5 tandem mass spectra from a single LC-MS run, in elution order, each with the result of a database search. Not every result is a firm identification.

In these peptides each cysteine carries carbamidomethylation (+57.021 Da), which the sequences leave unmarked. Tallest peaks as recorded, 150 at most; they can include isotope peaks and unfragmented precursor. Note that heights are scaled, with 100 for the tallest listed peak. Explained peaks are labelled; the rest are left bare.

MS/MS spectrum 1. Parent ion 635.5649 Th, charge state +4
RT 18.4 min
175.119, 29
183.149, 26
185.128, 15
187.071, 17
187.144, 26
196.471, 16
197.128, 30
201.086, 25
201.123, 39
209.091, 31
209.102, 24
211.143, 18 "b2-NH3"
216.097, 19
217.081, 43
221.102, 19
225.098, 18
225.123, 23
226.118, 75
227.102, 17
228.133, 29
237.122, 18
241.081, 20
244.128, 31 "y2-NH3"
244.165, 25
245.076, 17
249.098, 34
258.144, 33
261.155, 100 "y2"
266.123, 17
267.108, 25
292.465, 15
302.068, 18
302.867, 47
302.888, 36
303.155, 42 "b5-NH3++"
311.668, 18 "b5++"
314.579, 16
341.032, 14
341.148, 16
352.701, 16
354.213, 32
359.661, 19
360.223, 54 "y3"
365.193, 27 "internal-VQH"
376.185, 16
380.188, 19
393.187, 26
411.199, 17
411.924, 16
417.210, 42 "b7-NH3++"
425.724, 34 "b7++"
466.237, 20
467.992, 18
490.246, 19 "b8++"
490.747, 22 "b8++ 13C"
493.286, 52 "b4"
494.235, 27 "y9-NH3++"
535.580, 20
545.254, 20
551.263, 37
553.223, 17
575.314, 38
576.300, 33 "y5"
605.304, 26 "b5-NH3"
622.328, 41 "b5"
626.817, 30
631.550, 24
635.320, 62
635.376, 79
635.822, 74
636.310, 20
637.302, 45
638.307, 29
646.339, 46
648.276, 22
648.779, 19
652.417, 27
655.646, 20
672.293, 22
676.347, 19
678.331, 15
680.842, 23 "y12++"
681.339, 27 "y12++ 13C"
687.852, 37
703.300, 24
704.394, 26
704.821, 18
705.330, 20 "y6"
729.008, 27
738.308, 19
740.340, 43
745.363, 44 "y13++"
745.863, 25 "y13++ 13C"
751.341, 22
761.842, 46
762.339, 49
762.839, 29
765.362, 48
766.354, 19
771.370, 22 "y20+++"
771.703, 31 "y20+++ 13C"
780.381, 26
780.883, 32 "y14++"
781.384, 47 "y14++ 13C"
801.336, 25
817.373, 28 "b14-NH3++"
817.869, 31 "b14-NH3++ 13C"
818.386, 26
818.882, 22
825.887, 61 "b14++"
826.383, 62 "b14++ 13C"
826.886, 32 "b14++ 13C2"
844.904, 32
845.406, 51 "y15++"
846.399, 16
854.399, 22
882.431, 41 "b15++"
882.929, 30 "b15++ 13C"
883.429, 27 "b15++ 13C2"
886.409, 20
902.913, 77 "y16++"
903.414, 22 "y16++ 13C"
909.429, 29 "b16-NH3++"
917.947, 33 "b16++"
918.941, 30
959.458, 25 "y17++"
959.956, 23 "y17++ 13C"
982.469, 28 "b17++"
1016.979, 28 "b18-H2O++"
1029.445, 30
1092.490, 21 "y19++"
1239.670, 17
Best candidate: KVQHELDEAEERADIAESQ(+0.98)VNK (fair, 80%); or KVQHELDEAEERADIAESQVNK picked at isotope +1 (speculative, 15%)
Observed mass: 2538.230 Da

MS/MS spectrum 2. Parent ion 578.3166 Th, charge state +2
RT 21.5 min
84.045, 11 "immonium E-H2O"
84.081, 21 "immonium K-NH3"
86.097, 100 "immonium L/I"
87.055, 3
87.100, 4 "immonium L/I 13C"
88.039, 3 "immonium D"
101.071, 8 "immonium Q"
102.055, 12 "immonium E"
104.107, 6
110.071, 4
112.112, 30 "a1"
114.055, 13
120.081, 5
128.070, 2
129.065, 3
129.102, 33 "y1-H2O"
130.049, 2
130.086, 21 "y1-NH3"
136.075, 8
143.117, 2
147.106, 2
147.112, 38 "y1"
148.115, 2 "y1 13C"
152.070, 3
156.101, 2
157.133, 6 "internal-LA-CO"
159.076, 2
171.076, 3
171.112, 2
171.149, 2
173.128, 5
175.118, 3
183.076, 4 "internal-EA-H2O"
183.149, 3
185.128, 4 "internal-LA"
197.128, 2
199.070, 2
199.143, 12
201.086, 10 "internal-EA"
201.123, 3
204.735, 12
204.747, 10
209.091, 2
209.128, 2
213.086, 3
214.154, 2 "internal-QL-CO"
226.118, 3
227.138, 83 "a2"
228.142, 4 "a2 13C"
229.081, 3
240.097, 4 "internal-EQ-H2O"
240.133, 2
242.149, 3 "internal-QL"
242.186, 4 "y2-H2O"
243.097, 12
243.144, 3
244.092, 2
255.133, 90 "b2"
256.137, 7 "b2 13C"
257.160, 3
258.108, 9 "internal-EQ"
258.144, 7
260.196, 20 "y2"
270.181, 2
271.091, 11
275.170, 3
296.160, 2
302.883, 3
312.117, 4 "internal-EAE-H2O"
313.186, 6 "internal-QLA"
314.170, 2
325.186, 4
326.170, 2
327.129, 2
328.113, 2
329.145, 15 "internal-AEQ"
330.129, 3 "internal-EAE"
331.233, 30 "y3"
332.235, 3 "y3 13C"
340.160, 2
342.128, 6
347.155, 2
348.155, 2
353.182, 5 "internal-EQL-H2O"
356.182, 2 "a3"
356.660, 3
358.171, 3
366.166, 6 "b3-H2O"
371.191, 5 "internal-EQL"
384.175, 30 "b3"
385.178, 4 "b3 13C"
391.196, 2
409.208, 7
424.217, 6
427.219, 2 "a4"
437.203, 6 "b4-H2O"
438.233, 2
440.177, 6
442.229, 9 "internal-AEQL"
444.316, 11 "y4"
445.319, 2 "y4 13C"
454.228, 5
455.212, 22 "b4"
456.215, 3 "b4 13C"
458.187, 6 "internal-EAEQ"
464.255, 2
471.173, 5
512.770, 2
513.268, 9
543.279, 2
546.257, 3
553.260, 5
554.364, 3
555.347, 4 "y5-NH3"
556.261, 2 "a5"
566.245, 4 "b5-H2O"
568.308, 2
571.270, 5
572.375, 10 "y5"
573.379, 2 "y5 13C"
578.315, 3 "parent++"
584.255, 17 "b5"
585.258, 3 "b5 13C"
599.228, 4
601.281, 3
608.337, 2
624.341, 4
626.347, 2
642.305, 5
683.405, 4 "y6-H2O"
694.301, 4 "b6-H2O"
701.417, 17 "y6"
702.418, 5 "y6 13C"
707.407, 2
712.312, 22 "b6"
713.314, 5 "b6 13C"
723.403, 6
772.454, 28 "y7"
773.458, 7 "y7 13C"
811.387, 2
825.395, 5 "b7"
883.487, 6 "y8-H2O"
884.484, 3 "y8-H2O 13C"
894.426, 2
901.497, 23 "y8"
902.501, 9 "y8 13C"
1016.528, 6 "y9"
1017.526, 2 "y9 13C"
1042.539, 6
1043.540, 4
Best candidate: (+26.02)-LDEAEQLALK (tentative, 45%); or (+26.02)-LDEAEQIALK (tentative, 45%)
Observed mass: 1154.619 Da

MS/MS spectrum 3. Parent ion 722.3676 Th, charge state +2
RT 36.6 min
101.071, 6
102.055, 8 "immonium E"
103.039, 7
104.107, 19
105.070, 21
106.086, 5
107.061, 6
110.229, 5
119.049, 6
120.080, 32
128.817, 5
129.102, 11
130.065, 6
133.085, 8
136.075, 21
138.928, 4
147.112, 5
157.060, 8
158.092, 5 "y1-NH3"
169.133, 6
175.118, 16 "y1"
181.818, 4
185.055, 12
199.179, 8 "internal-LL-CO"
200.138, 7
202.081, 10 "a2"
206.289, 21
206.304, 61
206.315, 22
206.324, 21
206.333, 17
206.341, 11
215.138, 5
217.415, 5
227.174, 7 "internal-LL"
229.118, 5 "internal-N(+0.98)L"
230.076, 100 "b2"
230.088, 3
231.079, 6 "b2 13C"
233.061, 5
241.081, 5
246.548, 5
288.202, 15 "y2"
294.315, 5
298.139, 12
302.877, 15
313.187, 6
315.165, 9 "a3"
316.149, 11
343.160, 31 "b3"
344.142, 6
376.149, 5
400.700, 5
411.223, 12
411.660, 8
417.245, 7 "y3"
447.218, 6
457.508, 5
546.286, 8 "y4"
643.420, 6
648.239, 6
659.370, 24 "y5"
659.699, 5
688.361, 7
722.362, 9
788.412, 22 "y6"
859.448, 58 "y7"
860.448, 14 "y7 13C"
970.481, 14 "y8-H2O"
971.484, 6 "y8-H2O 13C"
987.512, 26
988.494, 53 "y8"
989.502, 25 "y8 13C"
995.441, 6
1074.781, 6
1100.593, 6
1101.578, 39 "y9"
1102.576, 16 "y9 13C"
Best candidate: NN(+0.98)LLQ(+0.98)AELEELR (tentative, 60%); or N(+0.98)NLLQ(+0.98)AELEELR (tentative, 40%)
Observed mass: 1442.721 Da

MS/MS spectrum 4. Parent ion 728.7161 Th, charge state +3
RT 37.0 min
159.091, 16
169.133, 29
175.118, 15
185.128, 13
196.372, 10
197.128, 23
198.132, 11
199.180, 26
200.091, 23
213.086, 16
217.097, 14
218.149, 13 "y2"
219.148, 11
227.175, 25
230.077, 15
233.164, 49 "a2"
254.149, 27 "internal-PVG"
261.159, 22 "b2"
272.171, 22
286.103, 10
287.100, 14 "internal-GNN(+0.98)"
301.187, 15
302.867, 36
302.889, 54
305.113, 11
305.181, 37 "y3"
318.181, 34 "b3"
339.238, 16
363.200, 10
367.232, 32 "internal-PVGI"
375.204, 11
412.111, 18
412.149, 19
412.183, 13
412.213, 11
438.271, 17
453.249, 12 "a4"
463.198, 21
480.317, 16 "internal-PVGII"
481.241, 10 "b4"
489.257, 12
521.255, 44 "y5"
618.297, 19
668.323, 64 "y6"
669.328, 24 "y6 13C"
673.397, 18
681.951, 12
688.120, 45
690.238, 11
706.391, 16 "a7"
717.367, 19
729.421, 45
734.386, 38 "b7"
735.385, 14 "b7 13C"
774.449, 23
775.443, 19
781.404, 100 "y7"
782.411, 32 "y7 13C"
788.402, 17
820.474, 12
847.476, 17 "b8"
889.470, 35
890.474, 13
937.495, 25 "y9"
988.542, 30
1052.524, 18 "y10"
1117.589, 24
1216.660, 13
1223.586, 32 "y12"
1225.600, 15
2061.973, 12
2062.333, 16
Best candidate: IFGYPVGIIGNN(+0.98)GVLFSESAK picked at isotope +1 (good, 90%)
Elemental formula: C102H155N23O30 | Intensity explained: 42% | Bond coverage: 13 of 20 | From protein: Methylcrotonoyl-CoA carboxylase beta chain, mitochondrial (Mccc2, Q3ULD5) | Taxon: Mus musculus | Observed mass: 2183.126 Da (M+1 peak)

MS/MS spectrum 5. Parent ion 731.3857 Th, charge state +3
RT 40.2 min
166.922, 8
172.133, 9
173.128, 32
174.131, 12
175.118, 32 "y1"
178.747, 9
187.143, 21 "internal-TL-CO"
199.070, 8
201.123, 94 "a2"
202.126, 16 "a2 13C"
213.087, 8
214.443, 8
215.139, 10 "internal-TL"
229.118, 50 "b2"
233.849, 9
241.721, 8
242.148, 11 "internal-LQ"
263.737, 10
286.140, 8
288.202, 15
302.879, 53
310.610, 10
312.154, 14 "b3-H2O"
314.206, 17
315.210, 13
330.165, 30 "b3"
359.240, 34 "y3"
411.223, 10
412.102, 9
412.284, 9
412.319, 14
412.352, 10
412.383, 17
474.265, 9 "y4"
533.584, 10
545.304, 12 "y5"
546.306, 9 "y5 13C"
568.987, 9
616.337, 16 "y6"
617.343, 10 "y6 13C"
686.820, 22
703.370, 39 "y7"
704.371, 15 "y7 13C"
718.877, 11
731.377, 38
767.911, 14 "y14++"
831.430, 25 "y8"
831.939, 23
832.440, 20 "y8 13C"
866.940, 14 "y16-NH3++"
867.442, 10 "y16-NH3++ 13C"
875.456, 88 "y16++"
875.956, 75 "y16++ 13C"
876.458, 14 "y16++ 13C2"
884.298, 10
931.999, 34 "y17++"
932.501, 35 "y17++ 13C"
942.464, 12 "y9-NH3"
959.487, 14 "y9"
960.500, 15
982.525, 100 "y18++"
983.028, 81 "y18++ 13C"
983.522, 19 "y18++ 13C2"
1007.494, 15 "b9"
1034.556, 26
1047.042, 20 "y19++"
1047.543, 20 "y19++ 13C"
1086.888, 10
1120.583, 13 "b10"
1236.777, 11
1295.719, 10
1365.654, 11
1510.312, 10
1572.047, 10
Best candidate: VETLSQVEVILQQSAADIAR with a sodium ion in place of a proton (+21.982 Da) (unlocalised) (good, 90%)
From protein: Laminin subunit beta-1 (Lamb1, P02469) | Taxon: Mus musculus | Observed mass: 2191.135 Da

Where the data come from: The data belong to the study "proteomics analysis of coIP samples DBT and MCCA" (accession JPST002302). Species: Mus musculus. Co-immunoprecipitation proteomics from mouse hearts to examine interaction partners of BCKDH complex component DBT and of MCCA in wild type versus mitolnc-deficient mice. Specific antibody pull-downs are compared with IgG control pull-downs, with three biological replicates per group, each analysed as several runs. The sample: treatment: anti-MCCA antibody pull-down. Proteins were proteolysed with trypsin. Tandem mass spectra were obtained on Q Exactive by means of HCD fragmentation.